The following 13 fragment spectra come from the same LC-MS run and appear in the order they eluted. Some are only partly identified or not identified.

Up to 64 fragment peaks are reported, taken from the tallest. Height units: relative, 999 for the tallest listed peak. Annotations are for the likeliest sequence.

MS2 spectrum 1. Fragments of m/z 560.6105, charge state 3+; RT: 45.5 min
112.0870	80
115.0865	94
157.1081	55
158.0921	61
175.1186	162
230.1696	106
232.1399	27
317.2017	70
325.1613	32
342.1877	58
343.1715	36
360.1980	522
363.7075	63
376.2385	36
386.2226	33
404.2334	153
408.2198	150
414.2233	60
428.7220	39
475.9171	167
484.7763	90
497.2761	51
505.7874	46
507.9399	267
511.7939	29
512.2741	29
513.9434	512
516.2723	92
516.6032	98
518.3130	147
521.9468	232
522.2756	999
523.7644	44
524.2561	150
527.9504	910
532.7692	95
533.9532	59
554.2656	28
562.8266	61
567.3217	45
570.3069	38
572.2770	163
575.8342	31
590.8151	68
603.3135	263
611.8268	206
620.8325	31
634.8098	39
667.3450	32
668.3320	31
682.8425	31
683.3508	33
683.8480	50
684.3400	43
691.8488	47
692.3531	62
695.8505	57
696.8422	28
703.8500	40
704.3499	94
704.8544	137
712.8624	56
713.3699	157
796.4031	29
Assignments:
175.1186  y1
232.1399  y2
360.1980  y3
572.2770  y5
428.7220  y7 2+
317.2017  b1
404.2334  b2
157.1081  y1-H2O
158.0921  y1-NH3
342.1877  y3-H2O
343.1715  y3-NH3
554.2656  y5-H2O
386.2226  b2-H2O
570.3069  b4-H3PO4
363.7075  b5-H3PO4 2+
505.7874  b7-H3PO4 2+
611.8268  b9-H3PO4 2+
376.2385  a2
527.9504  prec-H3PO4 3+
112.0870  imm R-NH3
230.1696  tag ion
Rank 1: [TMT6plex]-SSPS[Phospho]RQRPDQGR
Confidence in the match: 95%
Other contenders: [TMT6plex]-SS[Phospho]PSRQRPDQGR, 5%
The fragments leave the site open.
Modifications: a TMT 6/10/11-plex tag on the N-terminus and phosphorylation on S4; Chemical formula: C61[13C]4H112N24[15N]O25P; Neutral mass: 1678.810 Da; Order taken from the database: P3-R5, Q6-R7, P8-D9

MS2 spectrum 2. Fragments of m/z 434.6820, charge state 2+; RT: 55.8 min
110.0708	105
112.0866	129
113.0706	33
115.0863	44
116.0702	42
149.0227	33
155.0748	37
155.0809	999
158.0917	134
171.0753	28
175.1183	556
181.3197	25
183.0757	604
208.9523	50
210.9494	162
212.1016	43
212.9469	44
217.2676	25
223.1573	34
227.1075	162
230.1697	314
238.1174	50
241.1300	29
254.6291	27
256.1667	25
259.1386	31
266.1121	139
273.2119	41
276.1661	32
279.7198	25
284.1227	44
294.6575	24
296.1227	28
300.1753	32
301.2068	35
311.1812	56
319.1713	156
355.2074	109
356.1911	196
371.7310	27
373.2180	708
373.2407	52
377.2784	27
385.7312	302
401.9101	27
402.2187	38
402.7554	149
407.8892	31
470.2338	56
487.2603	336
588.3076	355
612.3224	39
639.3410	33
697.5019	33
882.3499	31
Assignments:
175.1183  y1
276.1661  y2
373.2180  y3
487.2603  y4
588.3076  y5
294.6575  y5 2+
158.0917  y1-NH3
259.1386  y2-NH3
355.2074  y3-H2O
356.1911  y3-NH3
470.2338  y4-NH3
183.0757  b2-H3PO4
284.1227  b3-H3PO4
212.1016  int NP
112.0866  imm R-NH3
Rank 1: [Acetyl]-S[Phospho]ATNPTR
Confidence in the match: 99%
Modifications: acetylation on the N-terminus and phosphorylation on S1; Chemical formula: C31H54N11O16P; Neutral mass: 867.349 Da; Order taken from the database: S1-A2

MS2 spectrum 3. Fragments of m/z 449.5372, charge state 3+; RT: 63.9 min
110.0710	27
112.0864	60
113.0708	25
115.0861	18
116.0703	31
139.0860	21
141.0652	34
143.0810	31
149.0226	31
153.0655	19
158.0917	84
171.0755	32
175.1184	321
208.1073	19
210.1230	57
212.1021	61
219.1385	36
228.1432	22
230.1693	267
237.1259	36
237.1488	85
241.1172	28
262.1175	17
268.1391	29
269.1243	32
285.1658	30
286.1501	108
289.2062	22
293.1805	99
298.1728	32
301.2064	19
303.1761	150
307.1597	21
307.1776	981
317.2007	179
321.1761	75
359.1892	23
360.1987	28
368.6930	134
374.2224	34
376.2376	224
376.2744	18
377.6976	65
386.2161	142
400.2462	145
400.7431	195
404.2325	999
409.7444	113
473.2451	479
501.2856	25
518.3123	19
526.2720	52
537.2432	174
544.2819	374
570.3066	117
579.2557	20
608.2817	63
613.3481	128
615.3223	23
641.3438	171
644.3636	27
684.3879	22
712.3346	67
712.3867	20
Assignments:
175.1184  y1
303.1761  y2
537.2432  y4
269.1243  y4 2+
608.2817  y5
317.2007  b1
404.2325  b2
501.2856  b3
158.0917  y1-NH3
285.1658  y2-H2O
286.1501  y2-NH3
386.2161  y3-CH4SO
473.2451  y4-CH4SO
237.1259  y4-CH4SO 2+
544.2819  y5-CH4SO
615.3223  y6-CH4SO
570.3066  b4-H3PO4
641.3438  b5-H3PO4
712.3867  b6-H3PO4
289.2062  a1
376.2376  a2
115.0861  int AA-CO
143.0810  int AA
112.0864  imm R-NH3
230.1693  tag ion
Rank 1: [TMT6plex]-SSPS[Phospho]AASM[Oxidation]QR
Confidence in the match: 99%
Modifications: a TMT 6/10/11-plex tag on the N-terminus, phosphorylation on S4 and oxidation on M8; Chemical formula: C47[13C]4H89N15[15N]O22PS; Neutral mass: 1345.590 Da; Order taken from the database: S4-A5, S7-M8

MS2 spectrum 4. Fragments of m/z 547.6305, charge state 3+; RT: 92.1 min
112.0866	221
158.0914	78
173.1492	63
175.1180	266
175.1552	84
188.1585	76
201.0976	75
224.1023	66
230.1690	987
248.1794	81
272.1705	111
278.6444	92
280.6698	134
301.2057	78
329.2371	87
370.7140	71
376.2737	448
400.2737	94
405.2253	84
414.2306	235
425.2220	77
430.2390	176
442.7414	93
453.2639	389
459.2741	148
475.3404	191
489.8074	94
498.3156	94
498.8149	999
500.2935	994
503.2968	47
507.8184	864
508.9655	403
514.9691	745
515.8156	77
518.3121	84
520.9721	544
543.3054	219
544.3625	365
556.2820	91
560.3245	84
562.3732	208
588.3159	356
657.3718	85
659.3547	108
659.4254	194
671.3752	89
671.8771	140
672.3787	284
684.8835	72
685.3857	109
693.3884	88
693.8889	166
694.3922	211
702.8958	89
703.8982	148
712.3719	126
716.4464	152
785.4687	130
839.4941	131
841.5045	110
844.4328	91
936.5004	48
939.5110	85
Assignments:
376.2737  y1
475.3404  y2
562.3732  y3
659.4254  y4
716.4464  y5
280.6698  b3 2+
544.3625  y3-H2O
785.4687  y6-H3PO4
543.3054  b3-NH3
370.7140  b5-H2O 2+
414.2306  b6-H3PO4 2+
442.7414  b7-H3PO4 2+
514.9691  prec-H3PO4 3+
112.0866  imm R-NH3
230.1690  tag ion
Rank 1: [TMT6plex]-SSRPTS[Phospho]GPSVK[TMT6plex]
Confidence in the match: 55%
Other contenders: [TMT6plex]-SSRPT[Phospho]SGPSVK[TMT6plex], 45%
The fragments leave the site open.
Neutral mass: 1639.870 Da

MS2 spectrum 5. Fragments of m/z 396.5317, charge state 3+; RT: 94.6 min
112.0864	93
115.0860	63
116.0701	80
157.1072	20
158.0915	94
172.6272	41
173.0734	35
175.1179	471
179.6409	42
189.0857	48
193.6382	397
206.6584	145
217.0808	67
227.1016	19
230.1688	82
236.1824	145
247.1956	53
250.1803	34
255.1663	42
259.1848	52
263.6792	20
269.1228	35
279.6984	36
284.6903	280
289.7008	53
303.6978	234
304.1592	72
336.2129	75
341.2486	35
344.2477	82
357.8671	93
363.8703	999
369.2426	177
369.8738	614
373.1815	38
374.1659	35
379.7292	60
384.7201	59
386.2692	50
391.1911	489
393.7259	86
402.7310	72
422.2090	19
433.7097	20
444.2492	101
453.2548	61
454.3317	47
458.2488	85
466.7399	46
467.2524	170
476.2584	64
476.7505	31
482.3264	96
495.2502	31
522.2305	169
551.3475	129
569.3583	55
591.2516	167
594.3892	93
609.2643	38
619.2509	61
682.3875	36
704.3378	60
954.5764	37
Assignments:
175.1179  y1
304.1592  y2
391.1911  y3
522.2305  y4
386.2692  b1
193.6382  b1 2+
250.1803  b2 2+
157.1072  y1-H2O
158.0915  y1-NH3
373.1815  y3-H2O
374.1659  y3-NH3
591.2516  y5-H3PO4
704.3378  y6-H3PO4
482.3264  b2-NH3
284.6903  b3-H3PO4 2+
393.7259  b5-H3PO4 2+
433.7097  b5-H2O 2+
458.2488  b6-H3PO4 2+
363.8703  prec-H3PO4 3+
189.0857  int SE-CO
217.0808  int SE
112.0864  imm R-NH3
230.1688  tag ion
Rank 1: [TMT6plex]-RLS[Phospho]MSER
Confidence in the match: 99%
Modifications: a TMT 6/10/11-plex tag on the N-terminus and phosphorylation on S3; Chemical formula: C42[13C]4H84N14[15N]O17PS; Neutral mass: 1186.573 Da; Order taken from the database: none

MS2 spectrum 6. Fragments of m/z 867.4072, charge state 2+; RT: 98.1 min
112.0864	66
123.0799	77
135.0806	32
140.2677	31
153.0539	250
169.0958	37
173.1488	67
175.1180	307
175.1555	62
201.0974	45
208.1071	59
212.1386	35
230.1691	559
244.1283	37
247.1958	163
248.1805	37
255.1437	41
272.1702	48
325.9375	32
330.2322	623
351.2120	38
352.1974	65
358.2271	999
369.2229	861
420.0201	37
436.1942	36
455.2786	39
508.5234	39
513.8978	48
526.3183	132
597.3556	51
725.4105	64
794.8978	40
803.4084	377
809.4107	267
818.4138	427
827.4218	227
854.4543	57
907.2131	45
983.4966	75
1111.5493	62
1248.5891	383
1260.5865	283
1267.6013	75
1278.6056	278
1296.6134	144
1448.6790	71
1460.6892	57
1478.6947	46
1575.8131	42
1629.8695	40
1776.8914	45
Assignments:
175.1180  y1
272.1702  y2
369.2229  y3
358.2271  b1
455.2786  b2
526.3183  b3
597.3556  b4
725.4105  b6
854.4543  b7
983.4966  b8
1111.5493  b10
255.1437  y2-NH3
351.2120  y3-H2O
352.1974  y3-NH3
1278.6056  y14-H3PO4
1267.6013  b12-H3PO4
330.2322  a1
818.4138  prec-H3PO4 2+
169.0958  int PA
112.0864  imm R-NH3
230.1691  tag ion
Rank 1: [TMT6plex]-QPAAGAEEAGSS[Phospho]PPR
Confidence in the match: 95%
Other contenders: [TMT6plex]-QPAAGAEEAGS[Phospho]SPPR, 5%
The fragments leave the site open.
Modifications: a TMT 6/10/11-plex tag on the N-terminus and phosphorylation on S12; Chemical formula: C66[13C]4H114N20[15N]O28P; Neutral mass: 1732.800 Da; Order taken from the database: G5-A6, A9-G10, S11-S12

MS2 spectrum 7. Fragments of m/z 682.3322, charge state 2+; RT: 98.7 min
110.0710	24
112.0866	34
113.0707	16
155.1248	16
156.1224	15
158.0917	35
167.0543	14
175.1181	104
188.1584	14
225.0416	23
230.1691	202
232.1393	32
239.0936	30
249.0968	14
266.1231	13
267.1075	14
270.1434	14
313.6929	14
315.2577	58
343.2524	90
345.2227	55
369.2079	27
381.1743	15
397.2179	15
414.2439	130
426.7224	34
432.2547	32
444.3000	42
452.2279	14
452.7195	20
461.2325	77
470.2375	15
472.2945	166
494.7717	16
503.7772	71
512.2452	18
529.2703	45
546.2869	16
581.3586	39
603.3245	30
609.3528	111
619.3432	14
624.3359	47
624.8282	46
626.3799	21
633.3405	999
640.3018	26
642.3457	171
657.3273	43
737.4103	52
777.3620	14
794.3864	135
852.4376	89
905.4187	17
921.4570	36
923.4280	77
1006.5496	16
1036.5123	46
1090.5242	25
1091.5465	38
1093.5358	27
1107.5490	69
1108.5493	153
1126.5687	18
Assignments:
175.1181  y1
232.1393  y2
345.2227  y3
343.2524  b1
472.2945  b2
609.3528  b3
737.4103  b4
369.2079  b4 2+
852.4376  b5
426.7224  b5 2+
158.0917  y1-NH3
414.2439  y4-H3PO4
529.2703  y5-H3PO4
657.3273  y6-H3PO4
794.3864  y7-H3PO4
923.4280  y8-H3PO4
921.4570  b6-H3PO4
461.2325  b6-H3PO4 2+
546.2869  b8-H3PO4 2+
315.2577  a1
444.3000  a2
581.3586  a3
633.3405  prec-H3PO4 2+
249.0968  int EH-H2O
266.1231  int HQ
267.1075  int EH
110.0710  imm H
112.0866  imm R-NH3
230.1691  tag ion
Rank 1: [TMT6plex]-LEHQDS[Phospho]LGR
Confidence in the match: 99%
Modifications: a TMT 6/10/11-plex tag on the N-terminus and phosphorylation on S6; Chemical formula: C51[13C]4H92N16[15N]O21P; Neutral mass: 1362.650 Da; Order taken from the database: none

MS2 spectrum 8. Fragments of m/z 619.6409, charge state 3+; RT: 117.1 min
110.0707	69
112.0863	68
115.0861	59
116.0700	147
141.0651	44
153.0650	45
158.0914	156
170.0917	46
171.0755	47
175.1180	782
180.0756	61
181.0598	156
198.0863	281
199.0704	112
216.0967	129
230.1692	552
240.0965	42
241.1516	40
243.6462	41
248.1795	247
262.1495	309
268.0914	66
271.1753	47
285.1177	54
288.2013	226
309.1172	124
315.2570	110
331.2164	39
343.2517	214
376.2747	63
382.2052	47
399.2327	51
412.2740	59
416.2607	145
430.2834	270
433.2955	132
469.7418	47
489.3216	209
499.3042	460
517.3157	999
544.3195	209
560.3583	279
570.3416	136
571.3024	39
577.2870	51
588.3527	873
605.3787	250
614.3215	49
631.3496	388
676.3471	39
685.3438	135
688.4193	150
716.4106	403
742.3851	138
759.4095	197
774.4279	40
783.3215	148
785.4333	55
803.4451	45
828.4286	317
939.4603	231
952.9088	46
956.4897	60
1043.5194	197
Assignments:
175.1180  y1
288.2013  y2
416.2607  y3
544.3195  y4
631.3496  y5
759.4095  y6
343.2517  b1
430.2834  b2
517.3157  b3
588.3527  b4
716.4106  b5
803.4451  b6
158.0914  y1-NH3
271.1753  y2-NH3
399.2327  y3-NH3
614.3215  y5-NH3
742.3851  y6-NH3
828.4286  y7-H3PO4
956.4897  y8-H3PO4
1043.5194  y9-H3PO4
412.2740  b2-H2O
499.3042  b3-H2O
570.3416  b4-H2O
785.4333  b6-H2O
315.2570  a1
489.3216  a3
560.3583  a4
688.4193  a5
198.0863  int QS-H2O
216.0967  int QS
112.0863  imm R-NH3
230.1692  tag ion
Rank 1: [TMT6plex]-LSSAQSQS[Phospho]QSQQLR
Confidence in the match: 99%
Modifications: a TMT 6/10/11-plex tag on the N-terminus and phosphorylation on S8; Chemical formula: C69[13C]4H127N23[15N]O30P; Neutral mass: 1855.901 Da; Order taken from the database: Q7-S8

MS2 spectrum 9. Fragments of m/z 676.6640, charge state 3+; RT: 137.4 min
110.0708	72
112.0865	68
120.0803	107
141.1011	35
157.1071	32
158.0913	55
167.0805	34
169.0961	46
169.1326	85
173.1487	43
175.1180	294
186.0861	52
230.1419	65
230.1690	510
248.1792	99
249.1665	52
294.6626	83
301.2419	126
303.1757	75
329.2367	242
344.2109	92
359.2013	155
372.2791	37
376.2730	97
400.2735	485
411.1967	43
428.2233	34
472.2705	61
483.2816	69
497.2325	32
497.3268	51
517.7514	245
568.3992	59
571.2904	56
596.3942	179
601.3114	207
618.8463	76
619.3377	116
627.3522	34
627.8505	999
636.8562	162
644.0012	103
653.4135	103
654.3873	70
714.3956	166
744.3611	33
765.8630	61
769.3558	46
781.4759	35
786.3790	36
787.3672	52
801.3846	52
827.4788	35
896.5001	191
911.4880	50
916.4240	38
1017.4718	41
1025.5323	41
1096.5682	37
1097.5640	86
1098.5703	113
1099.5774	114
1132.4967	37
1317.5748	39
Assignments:
175.1180  y1
303.1757  y2
230.1419  y3 2+
294.6626  y4 2+
329.2367  b1
400.2735  b2
497.3268  b3
596.3942  b4
653.4135  b5
781.4759  b6
896.5001  b7
157.1071  y1-H2O
158.0913  y1-NH3
571.2904  y4-NH3
786.3790  y6-H2O
787.3672  y6-NH3
517.7514  y8-H3PO4 2+
765.8630  y13-H3PO4 2+
801.3846  y14-H3PO4 2+
301.2419  a1
372.2791  a2
568.3992  a4
644.0012  prec-H3PO4 3+
497.2325  int PVGQD
112.0865  imm R-NH3
120.0803  imm F
230.1690  tag ion
Rank 1: [TMT6plex]-VAPVGQDT[Phospho]FSEERQR
Confidence in the match: 75%
Other contenders: [TMT6plex]-VAPVGQDTFS[Phospho]EERQR, 25%
The fragments leave the site open.
Neutral mass: 2026.970 Da

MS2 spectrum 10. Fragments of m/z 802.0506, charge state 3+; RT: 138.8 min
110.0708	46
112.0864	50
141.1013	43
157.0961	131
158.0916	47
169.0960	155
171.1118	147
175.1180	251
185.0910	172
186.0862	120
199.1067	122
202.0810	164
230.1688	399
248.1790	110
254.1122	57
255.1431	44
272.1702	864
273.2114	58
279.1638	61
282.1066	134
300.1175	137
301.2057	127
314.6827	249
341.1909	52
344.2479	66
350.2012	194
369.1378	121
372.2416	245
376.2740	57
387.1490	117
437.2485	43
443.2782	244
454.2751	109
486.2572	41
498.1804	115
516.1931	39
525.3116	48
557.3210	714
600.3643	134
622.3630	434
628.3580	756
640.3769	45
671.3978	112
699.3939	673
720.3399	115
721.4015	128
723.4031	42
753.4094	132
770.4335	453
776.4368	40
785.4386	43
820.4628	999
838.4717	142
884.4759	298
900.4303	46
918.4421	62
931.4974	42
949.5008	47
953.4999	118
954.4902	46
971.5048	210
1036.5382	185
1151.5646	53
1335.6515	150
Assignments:
175.1180  y1
272.1702  y2
720.3399  y6
918.4421  y8
301.2057  b1
372.2416  b2
443.2782  b3
557.3210  b4
628.3580  b5
699.3939  b6
770.4335  b7
884.4759  b8
971.5048  b9
158.0916  y1-NH3
255.1431  y2-NH3
341.1909  y3-H3PO4
454.2751  y4-H3PO4
525.3116  y5-H3PO4
622.3630  y6-H3PO4
820.4628  y8-H3PO4
900.4303  y8-H2O
949.5008  y9-H3PO4
1036.5382  y10-H3PO4
1151.5646  y11-H3PO4
1335.6515  y13-H3PO4
753.4094  b7-NH3
953.4999  b9-H2O
273.2114  a1
344.2479  a2
600.3643  a5
671.3978  a6
141.1013  int PA-CO
157.0961  int SP-CO
169.0960  int PA
171.1118  int PT-CO
185.0910  int SP
186.0862  int AN
199.1067  int PT
202.0810  int NS
282.1066  int PSD-H2O
300.1175  int PSD
387.1490  int SPSD
516.1931  int PSDSE
112.0864  imm R-NH3
230.1688  tag ion
Rank 1: [TMT6plex]-AAANAAANSPSDSEPTPALS[Phospho]PR
Confidence in the match: 99%
Modifications: a TMT 6/10/11-plex tag on the N-terminus and phosphorylation on S20; Chemical formula: C94[13C]4H160N28[15N]O39P; Neutral mass: 2403.130 Da; Order taken from the database: P10-E14, P15-T16, P17-S20

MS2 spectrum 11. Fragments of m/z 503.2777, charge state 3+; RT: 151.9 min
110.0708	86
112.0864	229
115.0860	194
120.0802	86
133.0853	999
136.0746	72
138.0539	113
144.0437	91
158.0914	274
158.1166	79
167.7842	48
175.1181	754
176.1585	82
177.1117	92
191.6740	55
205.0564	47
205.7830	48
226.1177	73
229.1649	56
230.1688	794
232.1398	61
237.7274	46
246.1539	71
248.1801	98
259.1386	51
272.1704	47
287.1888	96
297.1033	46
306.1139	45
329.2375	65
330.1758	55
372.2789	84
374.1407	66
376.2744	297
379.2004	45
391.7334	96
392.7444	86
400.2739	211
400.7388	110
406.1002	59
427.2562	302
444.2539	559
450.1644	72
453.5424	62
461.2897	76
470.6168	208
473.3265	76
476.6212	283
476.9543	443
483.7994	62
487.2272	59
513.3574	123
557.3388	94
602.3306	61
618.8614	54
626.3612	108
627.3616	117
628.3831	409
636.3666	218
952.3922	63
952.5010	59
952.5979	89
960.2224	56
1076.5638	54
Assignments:
175.1181  y1
444.2539  y4
557.3388  y5
287.1888  b1
400.2739  b2
513.3574  b3
628.3831  b4
392.7444  b5 2+
158.0914  y1-NH3
259.1386  y2-NH3
330.1758  y3-NH3
626.3612  y6-H3PO4
391.7334  y7-H3PO4 2+
427.2562  b6-H3PO4 2+
483.7994  b7-H3PO4 2+
372.2789  a2
470.6168  prec-H3PO4 3+
112.0864  imm R-NH3
230.1688  tag ion
Rank 1: [TMT6plex]-GLLDRS[Phospho]LPATR
Confidence in the match: 99%
Modifications: a TMT 6/10/11-plex tag on the N-terminus and phosphorylation on S6; Chemical formula: C59[13C]4H112N18[15N]O21P; Neutral mass: 1506.811 Da; Order taken from the database: P8-T10

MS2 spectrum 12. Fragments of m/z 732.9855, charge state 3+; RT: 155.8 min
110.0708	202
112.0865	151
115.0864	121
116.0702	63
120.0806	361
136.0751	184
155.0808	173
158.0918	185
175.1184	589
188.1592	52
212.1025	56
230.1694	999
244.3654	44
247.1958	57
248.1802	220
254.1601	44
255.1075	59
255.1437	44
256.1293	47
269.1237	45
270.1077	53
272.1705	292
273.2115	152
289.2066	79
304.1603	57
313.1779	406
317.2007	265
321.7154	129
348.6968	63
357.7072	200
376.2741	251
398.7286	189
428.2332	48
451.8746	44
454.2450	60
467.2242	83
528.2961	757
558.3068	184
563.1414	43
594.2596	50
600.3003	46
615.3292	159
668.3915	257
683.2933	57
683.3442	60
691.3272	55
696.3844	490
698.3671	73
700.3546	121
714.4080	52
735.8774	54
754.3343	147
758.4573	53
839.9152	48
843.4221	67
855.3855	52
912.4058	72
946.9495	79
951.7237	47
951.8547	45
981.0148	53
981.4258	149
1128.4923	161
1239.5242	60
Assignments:
175.1184  y1
304.1603  y2
467.2242  y3
683.2933  y5
754.3343  y6
855.3855  y7
912.4058  y8
317.2007  b1
528.2961  b4
696.3844  b6
843.4221  b7
158.0918  y1-NH3
981.4258  y9-H3PO4
1128.4923  y10-H3PO4
289.2066  a1
668.3915  a6
212.1025  int PGG
112.0865  imm R-NH3
120.0806  imm F
136.0751  imm Y
230.1694  tag ion
Rank 1: [TMT6plex]-SPGGPAM[Oxidation]QFS[Phospho]GTASEYER
Confidence in the match: 98%
Modifications: a TMT 6/10/11-plex tag on the N-terminus, oxidation on M7 and phosphorylation on S10; Chemical formula: C87[13C]4H139N23[15N]O35PS; Neutral mass: 2195.935 Da; Order taken from the database: P2-G4, P5-A6, Q8-S10, S14-E15

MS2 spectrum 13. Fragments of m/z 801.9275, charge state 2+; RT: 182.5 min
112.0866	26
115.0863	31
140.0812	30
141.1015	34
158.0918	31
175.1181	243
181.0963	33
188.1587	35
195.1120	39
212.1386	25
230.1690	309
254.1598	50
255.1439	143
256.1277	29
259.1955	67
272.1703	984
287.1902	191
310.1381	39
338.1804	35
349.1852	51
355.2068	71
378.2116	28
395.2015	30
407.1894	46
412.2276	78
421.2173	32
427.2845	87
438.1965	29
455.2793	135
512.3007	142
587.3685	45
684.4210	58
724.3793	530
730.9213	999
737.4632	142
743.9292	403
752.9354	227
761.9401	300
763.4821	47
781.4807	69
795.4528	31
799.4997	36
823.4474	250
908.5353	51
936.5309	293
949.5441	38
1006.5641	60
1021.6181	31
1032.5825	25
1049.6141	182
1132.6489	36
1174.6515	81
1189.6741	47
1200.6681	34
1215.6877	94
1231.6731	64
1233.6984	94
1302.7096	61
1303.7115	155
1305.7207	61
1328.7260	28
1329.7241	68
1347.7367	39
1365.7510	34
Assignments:
175.1181  y1
272.1703  y2
287.1902  b1
455.2793  b3
512.3007  b4
724.3793  b6
823.4474  b7
936.5309  b8
1049.6141  b9
158.0918  y1-NH3
254.1598  y2-H2O
255.1439  y2-NH3
355.2068  y3-H3PO4
1132.6489  b10-H2O
1233.6984  b11-H3PO4
259.1955  a1
427.2845  a3
795.4528  a7
908.5353  a8
1021.6181  a9
752.9354  prec-H3PO4 2+
438.1965  int PAGPD
112.0866  imm R-NH3
230.1690  tag ion
Rank 1: [TMT6plex]-GPAGPDVLLTT[Phospho]PR
Confidence in the match: 98%
Modifications: a TMT 6/10/11-plex tag on the N-terminus and phosphorylation on T11; Chemical formula: C65[13C]4H117N17[15N]O23P; Neutral mass: 1601.840 Da; Order taken from the database: P2-A3, P5-D6, T10-T11

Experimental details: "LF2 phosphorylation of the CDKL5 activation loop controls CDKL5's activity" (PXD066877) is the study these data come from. Organism(s): Chlamydomonas reinhardtii. The study asks how the kinase CDKL5 (LF5) is activated by LF2 and how its loss changes cilia in Chlamydomonas. Purified flagella from wild type and lf5 mutant cells, along with CDKL5 mutant and rescued strains, were compared by TMT-labelled proteomics and phosphoproteomics. Each run holds a TMT mix of several strains. Sample details: method: TMT 6-plex, Q Exactive Plus. For digestion, trypsin was used. Dissociation method: HCD.